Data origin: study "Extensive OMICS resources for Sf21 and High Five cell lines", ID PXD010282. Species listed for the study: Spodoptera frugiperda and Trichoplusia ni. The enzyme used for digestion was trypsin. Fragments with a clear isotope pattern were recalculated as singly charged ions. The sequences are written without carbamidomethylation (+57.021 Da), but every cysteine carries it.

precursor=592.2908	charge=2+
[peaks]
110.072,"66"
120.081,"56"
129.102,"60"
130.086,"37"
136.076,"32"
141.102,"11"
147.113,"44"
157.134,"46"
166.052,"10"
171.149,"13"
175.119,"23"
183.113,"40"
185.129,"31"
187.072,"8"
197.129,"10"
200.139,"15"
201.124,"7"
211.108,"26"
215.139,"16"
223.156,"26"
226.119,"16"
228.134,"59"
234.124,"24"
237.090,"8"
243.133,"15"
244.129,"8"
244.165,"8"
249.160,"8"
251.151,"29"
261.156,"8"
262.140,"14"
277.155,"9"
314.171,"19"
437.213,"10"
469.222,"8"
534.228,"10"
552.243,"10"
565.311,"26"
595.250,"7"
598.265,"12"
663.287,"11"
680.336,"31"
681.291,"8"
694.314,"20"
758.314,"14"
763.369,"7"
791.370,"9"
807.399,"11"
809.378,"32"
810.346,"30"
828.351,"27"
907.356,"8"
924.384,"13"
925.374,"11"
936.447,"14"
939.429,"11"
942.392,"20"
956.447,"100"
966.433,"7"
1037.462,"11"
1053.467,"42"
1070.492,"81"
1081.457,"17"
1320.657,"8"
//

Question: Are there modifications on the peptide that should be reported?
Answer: No reportable modification.

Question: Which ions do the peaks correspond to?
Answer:
956.447 y7
1070.492 y8
129.102 y1-H2O
228.134 b2
120.081 immonium F
147.113 y1
1053.467 y8-NH3
130.086 y1-NH3
809.378 y6
680.336 y5
565.311 y4
211.108 b2-NH3
200.139 a2
262.140 y2
1037.462 b8
939.429 y7-NH3
534.228 internal DRFD
791.370 y6-H2O
244.129 y2-H2O

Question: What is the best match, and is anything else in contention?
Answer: INFEDRFDK (secure, 99%)

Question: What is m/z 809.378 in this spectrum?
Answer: m/z 809.378 is labelled y6, which refers to the last 6 residues (EDRFDK), charge 1+.